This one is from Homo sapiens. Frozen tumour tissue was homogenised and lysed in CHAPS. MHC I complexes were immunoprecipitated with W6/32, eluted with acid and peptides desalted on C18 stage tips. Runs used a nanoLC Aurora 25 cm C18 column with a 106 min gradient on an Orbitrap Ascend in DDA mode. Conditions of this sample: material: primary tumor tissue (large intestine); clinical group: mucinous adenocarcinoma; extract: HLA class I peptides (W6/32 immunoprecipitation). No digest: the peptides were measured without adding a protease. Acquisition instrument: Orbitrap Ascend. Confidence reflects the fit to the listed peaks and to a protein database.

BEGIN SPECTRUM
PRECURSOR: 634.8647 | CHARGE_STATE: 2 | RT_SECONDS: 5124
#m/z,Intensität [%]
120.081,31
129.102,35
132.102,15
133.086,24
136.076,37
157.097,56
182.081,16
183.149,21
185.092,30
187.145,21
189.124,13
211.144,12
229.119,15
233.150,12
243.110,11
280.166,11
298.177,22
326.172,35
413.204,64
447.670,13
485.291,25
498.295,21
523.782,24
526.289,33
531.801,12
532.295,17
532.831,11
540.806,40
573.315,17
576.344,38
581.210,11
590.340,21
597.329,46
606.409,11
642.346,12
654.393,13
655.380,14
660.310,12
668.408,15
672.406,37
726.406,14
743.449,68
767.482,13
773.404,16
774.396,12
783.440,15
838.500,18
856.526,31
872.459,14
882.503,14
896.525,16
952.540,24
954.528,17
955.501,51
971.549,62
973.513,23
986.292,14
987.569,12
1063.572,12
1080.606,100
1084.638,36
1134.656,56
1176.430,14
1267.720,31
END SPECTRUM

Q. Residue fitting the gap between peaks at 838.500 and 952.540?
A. With a residue mass of 114.043, asparagine (N) matches the gap of 114.040.

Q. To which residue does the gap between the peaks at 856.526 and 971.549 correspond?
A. The peaks are 115.023 apart, matching aspartate (D) with residue mass 115.027.

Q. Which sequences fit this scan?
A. SPLDLAKLNQVA
Certainty: 0.99

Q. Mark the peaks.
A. {"189.124": "y2+", "672.406": "y6+", "743.449": "y7+", "856.526": "y8+", "971.549": "y9+", "1084.638": "y10+", "185.092": "b2+", "298.177": "b3+", "413.204": "b4+", "526.289": "b5+", "597.329": "b6+", "838.500": "b8+", "952.540": "b9+", "1080.606": "b10+", "540.806": "b10++", "590.340": "b11++", "655.380": "y6-NH3+", "954.528": "y9-NH3+", "280.166": "b3-H2O+", "1063.572": "b10-NH3+", "531.801": "b10-H2O++", "532.295": "b10-NH3++", "157.097": "a2+", "498.295": "a5+", "183.149": "internal PL-CO", "211.144": "internal PL", "229.119": "internal LD", "243.110": "internal NQ", "326.172": "internal PLD"}